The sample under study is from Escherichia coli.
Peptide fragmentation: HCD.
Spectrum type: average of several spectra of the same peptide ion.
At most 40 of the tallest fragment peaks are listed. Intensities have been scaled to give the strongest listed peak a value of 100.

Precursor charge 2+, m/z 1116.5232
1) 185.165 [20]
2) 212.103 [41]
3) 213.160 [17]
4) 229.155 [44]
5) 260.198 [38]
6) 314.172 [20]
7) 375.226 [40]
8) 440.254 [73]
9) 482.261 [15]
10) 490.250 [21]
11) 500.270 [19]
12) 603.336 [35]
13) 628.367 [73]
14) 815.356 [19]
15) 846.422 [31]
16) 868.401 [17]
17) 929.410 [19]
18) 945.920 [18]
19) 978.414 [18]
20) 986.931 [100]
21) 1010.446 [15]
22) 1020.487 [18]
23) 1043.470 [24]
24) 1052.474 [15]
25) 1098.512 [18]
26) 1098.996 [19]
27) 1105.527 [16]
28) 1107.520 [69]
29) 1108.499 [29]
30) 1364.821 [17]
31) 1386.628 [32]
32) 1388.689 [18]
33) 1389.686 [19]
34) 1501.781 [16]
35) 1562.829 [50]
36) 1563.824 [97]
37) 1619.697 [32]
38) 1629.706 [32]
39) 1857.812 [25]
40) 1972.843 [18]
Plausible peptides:
1. VLESAIANAEHNDGADIDDLK, carrying a sodium ion in place of a proton (+21.982 Da) at an undetermined site (prob. 99%)
Source protein: Large ribosomal subunit protein uL22 (rplV, P61175)
Annotation: [(185.17, "a2"), (213.16, "b2"), (260.20, "y2"), (375.23, "y3"), (482.26, "b5-18"), (490.25, "y4"), (500.27, "b5"), (603.34, "y5"), (815.36, "b16(2+)"), (846.42, "y8"), (929.41, "b18(2+)"), (945.92, "y18(2+)"), (978.41, "b19-17(2+)"), (986.93, "b19(2+)"), (1010.45, "y19(2+)"), (1020.49, "b10"), (1043.47, "b20(2+)"), (1107.52, "precursor-18(2+)"), (1386.63, "b13"), (1619.70, "y15"), (1629.71, "b16"), (1857.81, "b18"), (1972.84, "b19")]